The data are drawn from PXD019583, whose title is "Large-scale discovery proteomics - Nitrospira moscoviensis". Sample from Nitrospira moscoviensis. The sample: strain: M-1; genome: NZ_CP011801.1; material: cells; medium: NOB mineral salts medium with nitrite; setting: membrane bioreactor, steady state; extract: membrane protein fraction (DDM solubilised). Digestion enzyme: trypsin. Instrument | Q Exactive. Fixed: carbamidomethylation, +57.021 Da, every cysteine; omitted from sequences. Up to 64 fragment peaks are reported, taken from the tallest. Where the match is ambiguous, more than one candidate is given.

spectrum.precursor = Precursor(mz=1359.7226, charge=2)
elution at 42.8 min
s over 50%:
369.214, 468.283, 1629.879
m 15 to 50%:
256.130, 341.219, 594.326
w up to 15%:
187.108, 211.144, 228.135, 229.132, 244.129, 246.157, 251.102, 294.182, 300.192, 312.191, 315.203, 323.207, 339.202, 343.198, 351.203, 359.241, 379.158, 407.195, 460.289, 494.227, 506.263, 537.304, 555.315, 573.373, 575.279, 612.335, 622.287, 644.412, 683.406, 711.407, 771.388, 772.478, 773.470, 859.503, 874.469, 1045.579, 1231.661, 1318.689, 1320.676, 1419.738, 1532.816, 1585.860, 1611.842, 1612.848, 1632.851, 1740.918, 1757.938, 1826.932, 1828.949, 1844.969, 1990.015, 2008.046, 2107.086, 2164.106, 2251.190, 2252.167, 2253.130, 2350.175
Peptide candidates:
1. (fo)-NLIVSGVYSQPITSWWSQALTLAR (90%)
Modifications: formylation on the N-terminus
Chemical formula: C125H192N32O36
Calculated monoisotopic mass: 2717.4177 Da
Mass error: +4.8 ppm
Cleavages seen: 20 of 23
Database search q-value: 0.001
Protein: Putative Vitamin B12 transporter BtuB (NITMOv2_1830, A0A0K2GBC1)
Species: Nitrospira moscoviensis
Observed mass: 2717.431 Da
Order taken from the database: N1-L2, S17-Q18, A23-R24
Fragment annotation: 369.214: b3; 468.283: b4; 1629.879: y14; 256.130: b2; 594.326: b6-H2O; 341.219: a3; 711.407: b7; 2008.046: y17; 246.157: y2; 1844.969: y16; 460.289: y4; 859.503: y8; 1419.738: y12; 1045.579: y9; 1318.689: y11; 359.241: y3; 612.335: b6; 644.412: y6; 1231.661: y10; 1757.938: y15; 228.135: a2; 555.315: b5; 537.304: b5-H2O; 573.373: y5; 244.129: int VSG; 1740.918: y15-NH3; 407.195: int SGVY; 1612.848: y14-NH3; 343.198: int VSGV; 351.203: b3-H2O; 1532.816: y13; 2164.106: y19; 683.406: a7; 187.108: int VS; 312.191: int PIT; 229.132: y2-NH3; 2107.086: y18; 874.469: b8; 300.192: int IVS; 1990.015: y17-H2O; 251.102: int YS; 771.388: int PITSWW; 211.144: int PI; 294.182: int PIT-H2O; 339.202: int QPI